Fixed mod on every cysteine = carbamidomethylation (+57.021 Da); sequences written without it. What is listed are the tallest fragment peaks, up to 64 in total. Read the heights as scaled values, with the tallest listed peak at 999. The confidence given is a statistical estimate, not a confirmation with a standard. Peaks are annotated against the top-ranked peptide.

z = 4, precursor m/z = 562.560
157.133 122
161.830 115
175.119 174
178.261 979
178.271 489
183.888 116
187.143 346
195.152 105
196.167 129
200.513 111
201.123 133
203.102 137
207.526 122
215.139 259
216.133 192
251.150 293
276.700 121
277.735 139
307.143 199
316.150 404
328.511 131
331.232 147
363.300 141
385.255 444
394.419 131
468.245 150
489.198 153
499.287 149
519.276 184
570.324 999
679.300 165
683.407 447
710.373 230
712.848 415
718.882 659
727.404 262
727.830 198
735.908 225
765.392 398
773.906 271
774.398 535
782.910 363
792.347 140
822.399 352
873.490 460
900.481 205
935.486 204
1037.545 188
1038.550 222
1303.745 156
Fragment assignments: 175.119 = y1; 385.255 = y3; 499.287 = b5; 519.276 = y9^2; 570.324 = b6; 683.407 = b7; 710.373 = y13-NH3^2; 718.882 = y13^2; 773.906 = y14-H2O^2; 774.398 = y14-NH3^2; 782.910 = y14^2; 900.481 = y8; 1037.545 = y9; 1038.550 = y9 iso1
Peptide call: KAAVEALQSQALHATSQQPLR - 90%
Chemical formula: C96H163N31O31 | Calculated mass: 2246.2131 Da | Intensity explained: 38% | Bond coverage: 8 of 20 | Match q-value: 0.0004 | Order not fixed by the main ion series: K1-E5, S9-L12, A14-Q18, P19-L20

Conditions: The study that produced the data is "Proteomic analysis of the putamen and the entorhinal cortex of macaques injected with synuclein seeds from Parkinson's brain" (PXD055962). Sample conditions: organism: Papio (baboon). Enzymatic digestion was performed using trypsin. Spectra were acquired by HCD fragmentation; the instrument was Orbitrap Fusion Lumos.